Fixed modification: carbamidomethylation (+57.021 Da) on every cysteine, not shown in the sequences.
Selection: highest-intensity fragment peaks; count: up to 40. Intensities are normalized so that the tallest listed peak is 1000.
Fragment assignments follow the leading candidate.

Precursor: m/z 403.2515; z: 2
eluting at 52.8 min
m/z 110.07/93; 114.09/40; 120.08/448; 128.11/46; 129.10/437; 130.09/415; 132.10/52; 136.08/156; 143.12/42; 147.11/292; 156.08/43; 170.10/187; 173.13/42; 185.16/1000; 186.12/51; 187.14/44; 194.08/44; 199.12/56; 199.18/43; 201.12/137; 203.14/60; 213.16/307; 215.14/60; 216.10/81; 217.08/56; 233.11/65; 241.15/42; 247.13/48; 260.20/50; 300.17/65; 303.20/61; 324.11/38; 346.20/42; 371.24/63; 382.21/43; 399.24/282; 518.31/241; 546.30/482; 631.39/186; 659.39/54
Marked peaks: 120.08 = Imm-F, 129.10 = y1-H2O, 130.09 = y1-NH3, 147.11 = y1, 260.20 = y2, 371.24 = a4, 382.21 = b4-NH3, 399.24 = b4, 518.31 = a5, 546.30 = b5, 631.39 = a6, 659.39 = b6
Suggested sequence: NGVKFLK
Estimated confidence: 60%
Observed mass: 804.488 Da

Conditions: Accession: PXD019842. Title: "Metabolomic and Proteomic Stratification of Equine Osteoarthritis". Sample origin: Equus caballus. Sample details: material: synovial fluid; extract: ProteoMiner depleted. Protease used: trypsin. Measurements were performed with Q Exactive as the instrument.